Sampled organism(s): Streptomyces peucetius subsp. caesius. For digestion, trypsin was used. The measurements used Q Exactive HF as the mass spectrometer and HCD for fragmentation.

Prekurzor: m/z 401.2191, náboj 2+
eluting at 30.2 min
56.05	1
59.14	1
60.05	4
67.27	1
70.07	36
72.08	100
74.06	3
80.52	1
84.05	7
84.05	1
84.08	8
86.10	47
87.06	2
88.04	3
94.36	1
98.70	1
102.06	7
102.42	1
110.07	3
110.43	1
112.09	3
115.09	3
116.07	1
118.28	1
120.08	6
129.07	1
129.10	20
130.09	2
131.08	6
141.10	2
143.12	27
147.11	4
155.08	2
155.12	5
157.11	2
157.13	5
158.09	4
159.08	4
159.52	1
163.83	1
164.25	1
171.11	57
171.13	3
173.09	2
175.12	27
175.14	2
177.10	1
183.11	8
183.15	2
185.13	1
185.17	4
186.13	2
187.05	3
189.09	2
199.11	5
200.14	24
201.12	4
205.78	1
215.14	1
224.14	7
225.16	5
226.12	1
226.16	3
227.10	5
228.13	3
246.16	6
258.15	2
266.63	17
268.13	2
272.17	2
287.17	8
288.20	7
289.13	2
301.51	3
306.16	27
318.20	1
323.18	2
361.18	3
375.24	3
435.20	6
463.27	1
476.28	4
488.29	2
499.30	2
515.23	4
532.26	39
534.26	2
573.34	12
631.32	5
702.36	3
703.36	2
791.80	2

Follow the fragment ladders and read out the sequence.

The precursor's neutral mass is 800.424 Da, given m/z 401.2191 and charge 2+.

The y ions, taken from the C-terminus, build up from water plus a proton (19.018):
y1 175.12: +156.10 = R
y2 306.16: +131.04 = M
y3 435.20: +129.04 = E
y4 532.26: +97.06 = P
y5 631.32: +99.06 = V
y6 702.36: +71.04 = A
Beyond the last y ion, up to the whole peptide (MH+): 99.07 = V

The spectrum matches VAVPEMR, whose calculated mass is 800.421 Da.

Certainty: very high, 99%
Fragment ions: 175.12 is y1; 306.16 is y2; 435.20 is y3; 532.26 is y4; 266.63 is y4++; 631.32 is y5; 702.36 is y6; 171.11 is b2; 157.11 is y1-H2O; 158.09 is y1-NH3; 289.13 is y2-NH3; 515.23 is y4-NH3; 143.12 is a2; 199.11 is internal PE-CO; 227.10 is internal PE; 70.07 is imm. P; 72.08 is imm. V; 84.05 is imm. E-H2O; 102.06 is imm. E; 112.09 is imm. R-NH3